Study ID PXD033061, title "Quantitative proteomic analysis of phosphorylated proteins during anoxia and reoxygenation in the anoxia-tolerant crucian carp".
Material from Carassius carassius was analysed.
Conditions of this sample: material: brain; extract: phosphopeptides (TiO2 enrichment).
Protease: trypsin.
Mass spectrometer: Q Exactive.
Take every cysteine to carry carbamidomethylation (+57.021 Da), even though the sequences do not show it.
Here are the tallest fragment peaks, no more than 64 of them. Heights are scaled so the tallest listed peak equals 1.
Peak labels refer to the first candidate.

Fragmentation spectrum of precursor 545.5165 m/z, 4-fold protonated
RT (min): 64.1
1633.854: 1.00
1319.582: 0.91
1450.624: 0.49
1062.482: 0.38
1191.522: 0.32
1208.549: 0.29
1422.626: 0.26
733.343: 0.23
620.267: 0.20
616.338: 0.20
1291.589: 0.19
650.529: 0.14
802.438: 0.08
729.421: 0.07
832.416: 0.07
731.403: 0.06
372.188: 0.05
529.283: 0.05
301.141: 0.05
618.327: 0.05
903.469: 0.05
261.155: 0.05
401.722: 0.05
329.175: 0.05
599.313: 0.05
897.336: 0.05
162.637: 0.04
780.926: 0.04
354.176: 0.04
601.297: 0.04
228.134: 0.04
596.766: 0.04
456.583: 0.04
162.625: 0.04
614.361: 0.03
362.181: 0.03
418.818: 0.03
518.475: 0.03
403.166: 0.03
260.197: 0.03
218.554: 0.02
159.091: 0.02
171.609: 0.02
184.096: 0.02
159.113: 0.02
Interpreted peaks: y2 +NK at 261.155, y5 +NIQ at 616.338, y6 +L at 729.421, b9 at 1062.482, b10 +E at 1191.522, b11 +Q at 1319.582, b12 +M at 1450.624, y3-NH3 at 372.188, y5-NH3 at 599.313, a11 at 1291.589, a12 at 1422.626, int LN at 228.134
Peptide candidates:
1) GRMSMREVDEQMLNIQNK [fairly confident]
Formula: C87H151N29O30S3 | Monoisotopic mass: 2178.0344 Da | Matched intensity: 50% | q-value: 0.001